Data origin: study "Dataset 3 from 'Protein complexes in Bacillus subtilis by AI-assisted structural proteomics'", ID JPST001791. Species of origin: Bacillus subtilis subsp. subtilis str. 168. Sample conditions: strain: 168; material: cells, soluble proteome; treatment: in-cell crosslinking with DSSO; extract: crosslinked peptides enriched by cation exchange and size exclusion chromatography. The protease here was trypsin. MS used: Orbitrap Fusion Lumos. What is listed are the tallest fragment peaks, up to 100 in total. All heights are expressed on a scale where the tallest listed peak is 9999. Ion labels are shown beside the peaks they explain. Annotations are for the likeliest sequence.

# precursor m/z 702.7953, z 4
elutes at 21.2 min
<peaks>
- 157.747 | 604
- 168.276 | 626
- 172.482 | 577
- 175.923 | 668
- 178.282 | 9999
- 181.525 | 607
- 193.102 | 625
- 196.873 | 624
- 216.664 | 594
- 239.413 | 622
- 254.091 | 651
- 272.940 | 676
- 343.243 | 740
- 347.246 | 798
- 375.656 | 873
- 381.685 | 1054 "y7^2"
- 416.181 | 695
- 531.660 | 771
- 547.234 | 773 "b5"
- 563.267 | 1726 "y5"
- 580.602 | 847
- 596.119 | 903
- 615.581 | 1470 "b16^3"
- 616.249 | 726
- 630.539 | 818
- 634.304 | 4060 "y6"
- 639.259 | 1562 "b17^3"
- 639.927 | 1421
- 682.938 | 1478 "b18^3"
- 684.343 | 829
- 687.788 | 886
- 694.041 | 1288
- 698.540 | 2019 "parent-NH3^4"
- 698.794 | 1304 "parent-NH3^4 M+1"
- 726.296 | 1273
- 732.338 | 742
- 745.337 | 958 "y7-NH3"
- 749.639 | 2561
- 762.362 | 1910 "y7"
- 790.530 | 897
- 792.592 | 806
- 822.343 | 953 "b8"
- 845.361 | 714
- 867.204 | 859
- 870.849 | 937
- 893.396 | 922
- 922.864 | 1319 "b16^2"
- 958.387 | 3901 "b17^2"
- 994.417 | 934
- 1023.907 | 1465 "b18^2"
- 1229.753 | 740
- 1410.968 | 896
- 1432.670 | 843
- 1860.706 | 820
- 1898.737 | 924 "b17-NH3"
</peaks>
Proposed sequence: SDKTDSSTAM(+15.99)QDM(+15.99)REEAMQAADETK, probability 0.85
Error: -0.4 ppm
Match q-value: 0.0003
Source protein: Uncharacterized protein YtxH (ytxH, P40780)
Location: 101-125